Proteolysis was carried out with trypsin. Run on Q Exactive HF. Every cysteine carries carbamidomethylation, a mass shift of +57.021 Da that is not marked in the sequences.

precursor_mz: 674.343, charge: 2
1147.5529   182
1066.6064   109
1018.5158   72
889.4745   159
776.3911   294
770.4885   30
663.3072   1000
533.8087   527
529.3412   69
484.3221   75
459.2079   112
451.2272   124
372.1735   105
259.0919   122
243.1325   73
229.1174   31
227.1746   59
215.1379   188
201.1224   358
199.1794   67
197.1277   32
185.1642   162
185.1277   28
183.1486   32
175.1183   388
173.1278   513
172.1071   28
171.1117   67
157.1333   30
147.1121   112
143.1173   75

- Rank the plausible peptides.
  SIEELIPDFER
Estimated confidence: 99%

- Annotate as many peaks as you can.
  173.1278 a(2), 175.1183 y(1), 199.1794 int. LI-28, 201.1224 b(2), 215.1379 int. IE-28, 227.1746 int. LI, 243.1325 int. IE, 259.0919 int. EE, 372.1735 int. IEE, 451.2272 y(3), 459.2079 b(4), 663.3072 y(5), 776.3911 y(6), 889.4745 y(7), 1018.5158 y(8), 1147.5529 y(9)

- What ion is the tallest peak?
  m/z 663.3072, ion y(5), the last 5 residues (PDFER), charge 1+.

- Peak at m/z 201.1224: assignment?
  That peak, m/z 201.1224, is b(2): the first 2 residues (SI), charge 1+.